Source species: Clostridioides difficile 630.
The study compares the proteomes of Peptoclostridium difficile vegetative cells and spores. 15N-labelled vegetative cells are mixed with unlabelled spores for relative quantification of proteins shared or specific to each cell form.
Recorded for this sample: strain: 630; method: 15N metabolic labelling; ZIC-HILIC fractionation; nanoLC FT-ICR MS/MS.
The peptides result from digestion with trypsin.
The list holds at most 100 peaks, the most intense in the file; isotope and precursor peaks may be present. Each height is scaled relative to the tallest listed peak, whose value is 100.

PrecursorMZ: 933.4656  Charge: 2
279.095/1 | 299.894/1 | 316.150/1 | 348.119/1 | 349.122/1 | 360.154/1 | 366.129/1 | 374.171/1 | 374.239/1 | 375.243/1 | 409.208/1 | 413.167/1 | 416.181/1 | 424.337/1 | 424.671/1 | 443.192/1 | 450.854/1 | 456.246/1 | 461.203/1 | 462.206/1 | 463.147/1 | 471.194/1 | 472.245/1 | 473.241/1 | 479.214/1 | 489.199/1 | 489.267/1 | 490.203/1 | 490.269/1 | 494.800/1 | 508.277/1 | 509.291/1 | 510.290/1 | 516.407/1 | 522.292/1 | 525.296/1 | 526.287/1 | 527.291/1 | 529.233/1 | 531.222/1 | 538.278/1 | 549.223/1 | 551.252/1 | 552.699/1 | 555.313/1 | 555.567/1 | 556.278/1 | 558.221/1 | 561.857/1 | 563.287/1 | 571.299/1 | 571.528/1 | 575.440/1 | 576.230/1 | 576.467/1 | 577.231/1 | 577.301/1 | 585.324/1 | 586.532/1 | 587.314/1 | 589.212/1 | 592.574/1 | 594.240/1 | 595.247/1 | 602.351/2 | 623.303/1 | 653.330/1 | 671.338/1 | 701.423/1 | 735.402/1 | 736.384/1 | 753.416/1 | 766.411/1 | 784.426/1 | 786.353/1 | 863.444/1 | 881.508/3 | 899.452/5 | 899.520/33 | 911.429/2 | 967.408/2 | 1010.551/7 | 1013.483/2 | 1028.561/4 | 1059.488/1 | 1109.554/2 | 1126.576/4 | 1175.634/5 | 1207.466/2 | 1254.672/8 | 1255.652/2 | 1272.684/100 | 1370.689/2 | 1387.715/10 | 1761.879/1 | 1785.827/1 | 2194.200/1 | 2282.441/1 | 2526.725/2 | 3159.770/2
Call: DYSLDPFEPTVLDNIK, 90%
Modified residues: none; Formula: C85H128N18O29; Mass error: +3.8 ppm; Cleavages seen: 11 of 15; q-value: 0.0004; Protein match: Phosphopentomutase (deoB, Q18B86); Taxon: Clostridioides difficile; Observed mass: 1864.917 Da
Fragment annotation:
  279.095 b2
  316.150 SLD internal
  348.119 b3-H2O
  349.122 b3-H2O iso1
  360.154 DPF internal
  366.129 b3
  374.171 PFE internal
  374.239 y3
  375.243 y3 iso1
  456.246 LDNI internal
  461.203 b4-H2O
  462.206 b4-H2O iso1
  472.245 y4-NH3
  473.241 LDPF internal
  479.214 b4
  489.199 DPFE internal
  489.267 y4
  490.203 DPFE internal iso1
  490.269 y4 iso1
  526.287 PTVLD internal
  527.291 PTVLD internal iso1
  576.230 b5-H2O
  577.231 b5-H2O iso1
  585.324 y5-NH3
  594.240 b5
  595.247 b5 iso1
  602.351 y5
  671.338 PFEPTV internal
  701.423 y6
  881.508 y8-H2O
  899.520 y8
  967.408 b8
  1010.551 y9-H2O
  1028.561 y9
  1175.634 y10
  1254.672 y11-H2O
  1255.652 y11-NH3
  1272.684 y11
  1370.689 y12-NH3
  1387.715 y12